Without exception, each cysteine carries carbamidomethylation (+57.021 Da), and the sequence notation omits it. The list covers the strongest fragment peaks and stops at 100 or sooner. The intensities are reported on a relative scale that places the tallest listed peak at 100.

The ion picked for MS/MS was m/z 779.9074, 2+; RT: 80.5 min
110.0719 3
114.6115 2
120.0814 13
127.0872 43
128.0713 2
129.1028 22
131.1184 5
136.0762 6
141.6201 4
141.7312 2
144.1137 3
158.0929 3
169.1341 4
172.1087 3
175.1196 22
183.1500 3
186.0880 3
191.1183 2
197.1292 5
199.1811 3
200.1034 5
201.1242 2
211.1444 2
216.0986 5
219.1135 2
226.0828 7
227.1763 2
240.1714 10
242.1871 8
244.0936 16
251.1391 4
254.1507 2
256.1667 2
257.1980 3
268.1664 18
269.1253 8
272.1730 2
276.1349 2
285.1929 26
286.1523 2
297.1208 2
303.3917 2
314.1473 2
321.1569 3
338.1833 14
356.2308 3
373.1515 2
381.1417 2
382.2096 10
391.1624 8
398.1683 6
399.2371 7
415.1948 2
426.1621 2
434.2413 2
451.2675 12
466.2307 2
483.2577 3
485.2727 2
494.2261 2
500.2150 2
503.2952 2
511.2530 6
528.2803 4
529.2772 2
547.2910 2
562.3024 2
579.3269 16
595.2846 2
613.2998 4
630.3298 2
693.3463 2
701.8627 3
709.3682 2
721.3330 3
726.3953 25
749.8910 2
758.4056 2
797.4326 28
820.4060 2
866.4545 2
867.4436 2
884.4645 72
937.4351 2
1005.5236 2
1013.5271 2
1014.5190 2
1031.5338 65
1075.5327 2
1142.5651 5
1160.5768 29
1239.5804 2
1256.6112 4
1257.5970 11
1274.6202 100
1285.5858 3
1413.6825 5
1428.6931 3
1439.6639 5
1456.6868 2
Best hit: LK(carb)NEFSAFQLYR
ID confidence: fairly confident
Modifications: carbamylation on K2; Formula: C72H107N19O20; Precursor error: +4.0 ppm; Bond coverage: 10 of 11; Order not shown by the fragments: L1-K2
Peaks accounted for: 120.0814 is immonium F | 136.0762 is immonium Y | 158.0929 is y1-NH3 | 175.1196 is y1 | 191.1183 is internal AF-CO | 216.0986 is internal NE-CO | 219.1135 is internal AF | 226.0828 is internal NE-H2O | 244.0936 is internal NE | 257.1980 is a2 | 268.1664 is b2-NH3 | 276.1349 is internal FQ | 285.1929 is b2 | 286.1523 is internal K(carb)N | 321.1569 is y2-NH3 | 338.1833 is y2 | 373.1515 is internal NEF-H2O | 382.2096 is b3-NH3 | 391.1624 is internal NEF | 399.2371 is b3 | 415.1948 is internal K(carb)NE | 434.2413 is y3-NH3 | 451.2675 is y3 | 511.2530 is b4-NH3 | 528.2803 is b4 | 562.3024 is y4-NH3 | 579.3269 is y4 | 709.3682 is y5-NH3 | 726.3953 is y5 | 797.4326 is y6 | 866.4545 is y7-H2O | 867.4436 is y7-NH3 | 884.4645 is y7 | 1013.5271 is y8-H2O | 1031.5338 is y8 | 1142.5651 is y9-H2O | 1160.5768 is y9 | 1256.6112 is y10-H2O | 1257.5970 is y10-NH3 | 1274.6202 is y10 | 1428.6931 is y11-NH3

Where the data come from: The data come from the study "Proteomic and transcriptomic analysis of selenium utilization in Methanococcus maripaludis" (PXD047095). The sample was obtained from Methanococcus maripaludis. Cell pellets lysed in urea/thiourea, reduced with DTT, alkylated with iodoacetamide, trypsin digested, ZipTip C18 desalted; nanoLC on Acclaim PepMap C18 with label-free DDA on a Q Exactive HF via NanoMate. The sample: strain: JJ (DSM 2067); genome: CP026606; material: cells; medium: McSe medium. Cleaved with trypsin. The method of fragmentation was HCD.